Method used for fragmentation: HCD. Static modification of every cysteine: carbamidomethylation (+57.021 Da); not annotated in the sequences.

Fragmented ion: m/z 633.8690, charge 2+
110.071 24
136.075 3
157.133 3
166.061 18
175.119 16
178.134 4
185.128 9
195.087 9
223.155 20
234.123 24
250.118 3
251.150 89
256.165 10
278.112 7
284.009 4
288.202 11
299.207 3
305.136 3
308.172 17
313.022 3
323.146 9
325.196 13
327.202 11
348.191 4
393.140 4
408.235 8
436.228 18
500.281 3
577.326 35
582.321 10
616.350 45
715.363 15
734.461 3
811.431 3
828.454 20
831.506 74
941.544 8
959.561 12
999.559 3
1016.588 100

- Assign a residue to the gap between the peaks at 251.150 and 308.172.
  The distance between the peaks is 57.022, which fits the residue mass of glycine (G), 57.021.

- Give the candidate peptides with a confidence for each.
  1) LHGQPVSFLLR	very high

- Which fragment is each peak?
  175.119 [y1], 288.202 [y2], 734.461 [y6], 831.506 [y7], 959.561 [y8], 1016.588 [y9], 577.326 [y10^2+], 251.150 [b2], 308.172 [b3], 436.228 [b4], 999.559 [y9-NH3], 500.281 [y9-NH3^2+], 223.155 [a2], 408.235 [a4], 195.087 [internal HG], 323.146 [internal HGQ], 348.191 [internal SFL], 110.071 [immonium H]

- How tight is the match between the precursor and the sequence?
  The expected m/z is 633.8695, making the error -0.8 ppm.